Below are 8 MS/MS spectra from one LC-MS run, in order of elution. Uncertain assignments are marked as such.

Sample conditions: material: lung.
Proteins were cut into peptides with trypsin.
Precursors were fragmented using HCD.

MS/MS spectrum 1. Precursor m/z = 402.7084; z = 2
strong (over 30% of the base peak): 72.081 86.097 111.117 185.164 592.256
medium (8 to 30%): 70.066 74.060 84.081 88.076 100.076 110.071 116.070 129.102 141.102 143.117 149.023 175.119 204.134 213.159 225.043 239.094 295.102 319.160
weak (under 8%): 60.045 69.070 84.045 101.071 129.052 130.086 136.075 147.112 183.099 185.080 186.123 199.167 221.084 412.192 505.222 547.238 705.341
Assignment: VLSGED(+57.02)K (70%)
Ions assigned:
- 60.045: imm(S)
- 72.081: imm(V)
- 84.045: imm(E-H2O)
- 84.081: imm(K-NH3)
- 86.097: imm(L/I)
- 129.102: y_1-H2O
- 130.086: y_1-NH3
- 147.112: y_1
- 185.164: a_2
- 213.159: b_2
- 319.160: y_2
- 505.222: y_4
- 592.256: y_5
- 705.341: y_6

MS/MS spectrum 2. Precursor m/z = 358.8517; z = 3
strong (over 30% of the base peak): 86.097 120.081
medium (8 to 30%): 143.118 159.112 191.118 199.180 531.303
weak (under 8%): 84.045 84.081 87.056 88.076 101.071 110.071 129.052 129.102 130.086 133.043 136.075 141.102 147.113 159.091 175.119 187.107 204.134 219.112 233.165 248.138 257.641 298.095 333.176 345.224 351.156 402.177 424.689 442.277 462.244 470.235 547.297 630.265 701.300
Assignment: LIFAC(+57.02)HE(+57.02)K (55%); LIFAC(+57.02)H(+57.02)EK (20%)
Ions assigned under the best match:
- 84.081: imm(K-NH3)
- 86.097: imm(L/I)
- 110.071: imm(H)
- 120.081: imm(F)
- 129.102: y_1-H2O
- 130.086: y_1-NH3
- 133.043: imm(C(cam))
- 147.113: y_1
- 191.118: int(FA-CO)
- 199.180: a_2
- 219.112: int(FA)
- 298.095: int(C(+57.02)H)
- 333.176: y_2
- 351.156: y_5^2+
- 424.689: y_6^2+
- 470.235: y_3
- 630.265: y_4
- 701.300: y_5

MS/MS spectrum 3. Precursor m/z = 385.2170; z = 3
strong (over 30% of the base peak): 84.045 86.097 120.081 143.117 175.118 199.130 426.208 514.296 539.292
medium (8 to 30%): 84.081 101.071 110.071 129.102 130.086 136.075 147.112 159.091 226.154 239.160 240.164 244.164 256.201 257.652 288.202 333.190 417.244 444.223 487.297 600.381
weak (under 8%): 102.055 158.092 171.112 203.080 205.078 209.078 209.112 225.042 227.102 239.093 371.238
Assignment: (+57.02)-RPDITPELR (65%)
Ions assigned:
- 84.045: imm(E-H2O)
- 86.097: imm(L/I)
- 102.055: imm(E)
- 158.092: y_1-NH3
- 175.118: y_1
- 227.102: int(PE)
- 257.652: y_4^2+
- 288.202: y_2
- 417.244: y_3
- 426.208: b_3
- 514.296: y_4
- 539.292: b_4

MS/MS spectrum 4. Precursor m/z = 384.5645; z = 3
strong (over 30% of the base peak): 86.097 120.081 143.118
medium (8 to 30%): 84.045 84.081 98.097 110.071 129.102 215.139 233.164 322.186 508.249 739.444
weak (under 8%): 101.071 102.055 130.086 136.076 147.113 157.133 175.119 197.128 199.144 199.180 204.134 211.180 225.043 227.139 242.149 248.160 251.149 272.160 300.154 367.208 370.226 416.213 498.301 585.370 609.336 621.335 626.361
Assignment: (+57.02)-LEILQIHTK (70%)
Ions assigned:
- 84.045: imm(E-H2O)
- 84.081: imm(K-NH3)
- 86.097: imm(L/I)
- 101.071: imm(Q)
- 102.055: imm(E)
- 110.071: imm(H)
- 129.102: y_1-H2O
- 130.086: y_1-NH3
- 143.118: a_1
- 147.113: y_1
- 242.149: int(LQ)
- 248.160: y_2
- 251.149: int(IH)
- 272.160: a_2
- 300.154: b_2
- 367.208: y_3-H2O
- 370.226: y_6^2+
- 498.301: y_4
- 609.336: y_5-NH3
- 626.361: y_5
- 739.444: y_6

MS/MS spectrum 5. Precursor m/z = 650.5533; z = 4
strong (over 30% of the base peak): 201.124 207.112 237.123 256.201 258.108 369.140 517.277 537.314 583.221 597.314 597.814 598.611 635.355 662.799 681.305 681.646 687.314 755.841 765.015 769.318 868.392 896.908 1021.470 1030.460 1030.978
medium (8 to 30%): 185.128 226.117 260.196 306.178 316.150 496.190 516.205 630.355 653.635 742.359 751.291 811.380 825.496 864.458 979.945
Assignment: DGWHSWPIAHHWPQGPSTVDAAF (90%)
Molecular formula: C122H159N33O32
Order not shown by the fragments: D1-H4, P7-H11, P13-Q14, P16-A21, A22-F23
Ions assigned:
- 237.123: y_2
- 258.108: int(DAA)
- 316.150: int(TVD)
- 496.190: b_4
- 583.221: b_5
- 662.799: b_11^2+
- 751.291: b_6-H2O
- 755.841: b_12^2+
- 769.318: b_6
- 868.392: b_14^2+
- 896.908: b_15^2+
- 979.945: b_17-H2O^2+
- 1030.460: b_18-H2O^2+
- 1030.978: b_18-NH3^2+

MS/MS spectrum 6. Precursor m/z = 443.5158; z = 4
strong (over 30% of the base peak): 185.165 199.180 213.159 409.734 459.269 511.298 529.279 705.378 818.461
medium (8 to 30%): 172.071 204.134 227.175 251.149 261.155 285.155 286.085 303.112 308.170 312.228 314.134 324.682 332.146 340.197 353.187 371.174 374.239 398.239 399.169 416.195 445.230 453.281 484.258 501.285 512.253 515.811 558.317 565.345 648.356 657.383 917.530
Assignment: unassigned

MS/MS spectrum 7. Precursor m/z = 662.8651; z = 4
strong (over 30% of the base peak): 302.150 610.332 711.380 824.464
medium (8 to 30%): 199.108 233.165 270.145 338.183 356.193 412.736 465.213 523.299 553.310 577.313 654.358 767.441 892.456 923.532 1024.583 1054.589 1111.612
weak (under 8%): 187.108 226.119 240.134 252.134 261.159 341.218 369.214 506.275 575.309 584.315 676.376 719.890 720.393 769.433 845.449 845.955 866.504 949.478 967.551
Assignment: YELGSGLAVLRSHEPLTLGRWHR picked at isotope +1 (25%)
Ions assigned:
- 341.218: int(GLAV)
- 356.193: y_5^2+
- 412.736: y_6^2+
- 654.358: y_4
- 711.380: y_5
- 824.464: y_6

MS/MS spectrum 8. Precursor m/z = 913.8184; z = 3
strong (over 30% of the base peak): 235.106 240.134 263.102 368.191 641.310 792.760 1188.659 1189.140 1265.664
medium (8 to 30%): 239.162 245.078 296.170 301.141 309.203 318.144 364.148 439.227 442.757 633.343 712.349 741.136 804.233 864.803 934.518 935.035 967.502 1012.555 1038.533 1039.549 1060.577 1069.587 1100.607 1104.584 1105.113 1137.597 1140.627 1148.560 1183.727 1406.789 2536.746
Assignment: DFTPAAQAAFQKVVAGVAAALAH(+57.02)KYH (20%); DFTPAAQAAFQKVVAGVAAALAHKYH(+57.02) (15%)
Ions assigned under the best match:
- 235.106: a_2
- 240.134: int(PAA)
- 263.102: b_2
- 364.148: b_3
- 368.191: int(PAAQ)
- 439.227: int(PAAQA)
- 633.343: y_12^2+
- 641.310: y_4
- 712.349: y_5
- 792.760: y_23^3+
- 967.502: y_8
- 1038.533: y_9
- 1060.577: y_20-NH3^2+
- 1104.584: y_21^2+
- 1137.597: y_10
- 1188.659: y_23^2+
- 1265.664: y_12